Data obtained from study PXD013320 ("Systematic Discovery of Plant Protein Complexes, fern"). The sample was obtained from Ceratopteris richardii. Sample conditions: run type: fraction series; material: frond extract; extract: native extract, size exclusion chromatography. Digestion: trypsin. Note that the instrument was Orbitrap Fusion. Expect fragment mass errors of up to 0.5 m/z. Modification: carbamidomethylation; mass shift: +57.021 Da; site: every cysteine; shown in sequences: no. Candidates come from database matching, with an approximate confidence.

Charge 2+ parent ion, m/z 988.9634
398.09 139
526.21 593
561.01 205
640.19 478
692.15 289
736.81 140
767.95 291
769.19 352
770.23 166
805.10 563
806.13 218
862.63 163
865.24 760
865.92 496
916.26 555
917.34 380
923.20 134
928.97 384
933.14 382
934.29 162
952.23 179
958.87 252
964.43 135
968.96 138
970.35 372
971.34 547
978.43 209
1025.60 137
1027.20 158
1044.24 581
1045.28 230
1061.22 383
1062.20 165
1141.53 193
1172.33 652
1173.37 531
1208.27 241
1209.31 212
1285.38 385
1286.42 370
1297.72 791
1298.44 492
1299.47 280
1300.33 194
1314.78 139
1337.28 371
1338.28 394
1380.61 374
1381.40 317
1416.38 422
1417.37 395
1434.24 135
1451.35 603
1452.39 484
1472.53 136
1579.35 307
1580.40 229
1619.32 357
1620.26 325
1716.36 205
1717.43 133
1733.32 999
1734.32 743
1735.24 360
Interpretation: DPNAYMLQQFENPANPK (almost certain)
Mods: none
Explained intensity: 51%
From protein: Cysteine synthase (KP509_02G017000, A0A8T2VBN8)
Precursor neutral mass: 1975.912 Da
Ion assignments:
398.09 139 b4+
526.21 593 y5+
561.01 205 b5+
640.19 478 y6+
692.15 289 b6+
736.81 140 ?
767.95 291 ?
769.19 352 y7+
770.23 166 y7+ isotope
805.10 563 b7+
806.13 218 b7+ isotope
862.63 163 ?
865.24 760 ?
865.92 496 ?
916.26 555 y8+
917.34 380 y8+ isotope
923.20 134 ?
928.97 384 ?
933.14 382 b8+
934.29 162 b8+ isotope
952.23 179 ?
958.87 252 ?
964.43 135 ?
968.96 138 ?
970.35 372 ?
971.34 547 ?
978.43 209 ?
1025.60 137 ?
1027.20 158 y9-NH3+
1044.24 581 y9+
1045.28 230 y9+ isotope
1061.22 383 b9+
1062.20 165 b9+ isotope
1141.53 193 ?
1172.33 652 y10+
1173.37 531 y10+ isotope
1208.27 241 b10+
1209.31 212 b10+ isotope
1285.38 385 y11+
1286.42 370 y11+ isotope
1297.72 791 ?
1298.44 492 ?
1299.47 280 ?
1300.33 194 ?
1314.78 139 ?
1337.28 371 b11+
1338.28 394 ?
1380.61 374 ?
1381.40 317 ?
1416.38 422 y12+
1417.37 395 y12+ isotope
1434.24 135 ?
1451.35 603 b12+
1452.39 484 b12+ isotope
1472.53 136 ?
1579.35 307 y13+
1580.40 229 y13+ isotope
1619.32 357 ?
1620.26 325 ?
1716.36 205 ?
1717.43 133 ?
1733.32 999 ?
1734.32 743 ?
1735.24 360 ?